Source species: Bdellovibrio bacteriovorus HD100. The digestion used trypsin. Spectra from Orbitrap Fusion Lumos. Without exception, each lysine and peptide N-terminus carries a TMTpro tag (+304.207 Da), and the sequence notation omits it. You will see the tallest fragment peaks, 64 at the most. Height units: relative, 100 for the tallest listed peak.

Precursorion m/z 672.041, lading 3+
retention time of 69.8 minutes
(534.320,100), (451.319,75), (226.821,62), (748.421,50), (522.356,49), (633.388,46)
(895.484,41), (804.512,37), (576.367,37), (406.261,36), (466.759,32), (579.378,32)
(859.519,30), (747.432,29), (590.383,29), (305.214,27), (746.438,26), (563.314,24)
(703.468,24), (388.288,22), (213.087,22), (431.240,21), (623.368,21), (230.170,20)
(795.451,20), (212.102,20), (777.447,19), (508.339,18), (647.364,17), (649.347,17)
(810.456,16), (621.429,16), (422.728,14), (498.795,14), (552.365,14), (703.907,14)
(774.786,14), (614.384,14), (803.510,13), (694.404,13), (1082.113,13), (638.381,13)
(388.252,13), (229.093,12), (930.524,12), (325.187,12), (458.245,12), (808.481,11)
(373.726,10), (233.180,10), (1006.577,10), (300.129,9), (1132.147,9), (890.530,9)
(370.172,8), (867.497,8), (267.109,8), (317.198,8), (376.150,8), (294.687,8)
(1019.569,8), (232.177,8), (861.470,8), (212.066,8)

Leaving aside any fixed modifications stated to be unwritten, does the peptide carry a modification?
No, there is none to report.

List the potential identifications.
1) EQSVFPNLSEGAK, probability 99%

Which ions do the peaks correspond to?
y1 = 451.319 | y2 = 522.356 | y3 = 579.378 | y5 = 795.451 | b3 = 649.347 | b4 = 748.421 | b5 = 895.484 | y5-H2O = 777.447 | y6-H2O = 890.530 | a1 = 406.261 | a2 = 534.320 | int. PNL = 325.187 | whole tag = 305.214
Another precursor seems to contribute: GGEVVLHEIYYK, charge 3, m/z 672.39; its peaks: y2 = 614.384 | b4 = 647.364 | b5 = 746.438 | b6 = 859.519 | y5 = 1019.569